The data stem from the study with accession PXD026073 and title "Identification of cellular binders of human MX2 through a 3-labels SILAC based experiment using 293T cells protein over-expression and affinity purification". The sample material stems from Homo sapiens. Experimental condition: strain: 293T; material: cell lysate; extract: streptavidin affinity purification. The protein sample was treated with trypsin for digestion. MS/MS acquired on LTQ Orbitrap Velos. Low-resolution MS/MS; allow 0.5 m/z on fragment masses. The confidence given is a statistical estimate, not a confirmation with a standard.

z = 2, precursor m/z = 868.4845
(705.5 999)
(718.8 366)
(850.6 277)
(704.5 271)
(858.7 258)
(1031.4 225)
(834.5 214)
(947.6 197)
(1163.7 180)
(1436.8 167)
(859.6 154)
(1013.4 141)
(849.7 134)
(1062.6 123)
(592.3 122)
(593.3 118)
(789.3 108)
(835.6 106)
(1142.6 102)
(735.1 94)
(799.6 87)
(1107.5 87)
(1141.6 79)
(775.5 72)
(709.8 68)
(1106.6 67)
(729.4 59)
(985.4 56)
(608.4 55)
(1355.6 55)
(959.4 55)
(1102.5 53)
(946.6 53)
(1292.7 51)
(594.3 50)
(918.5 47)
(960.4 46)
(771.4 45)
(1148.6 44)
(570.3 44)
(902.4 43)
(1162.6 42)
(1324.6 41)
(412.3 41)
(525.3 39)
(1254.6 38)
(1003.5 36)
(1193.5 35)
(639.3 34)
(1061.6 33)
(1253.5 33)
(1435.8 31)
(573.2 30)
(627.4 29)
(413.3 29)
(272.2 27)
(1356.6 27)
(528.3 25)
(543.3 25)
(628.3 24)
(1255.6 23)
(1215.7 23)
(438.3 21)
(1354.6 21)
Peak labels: {"y6": 705.5, "y13++": 718.8, "b9": 1031.4, "y7": 834.5, "y8": 947.6, "y10": 1163.7, "y13": 1436.8, "b9-H2O": 1013.4, "y9": 1062.6, "b7": 789.3, "y7 iso1": 835.6, "y14++": 775.5, "y5": 608.4, "y11": 1292.7, "b7-H2O": 771.4, "b8": 902.4, "b12": 1324.6, "y3": 412.3, "a9": 1003.5, "b5": 573.2, "a2": 272.2}
Proposed sequence: WIGSETDLEPPVVK[+4.0251]R[+6.0201]
Est. probability: 99%
Alternatives: none
Chemical formula: C72[13C]6H120[2H]4N20O24
Species: Homo sapiens
Order not fixed by the main ion series: G3-S4, P11-V12, V13-R15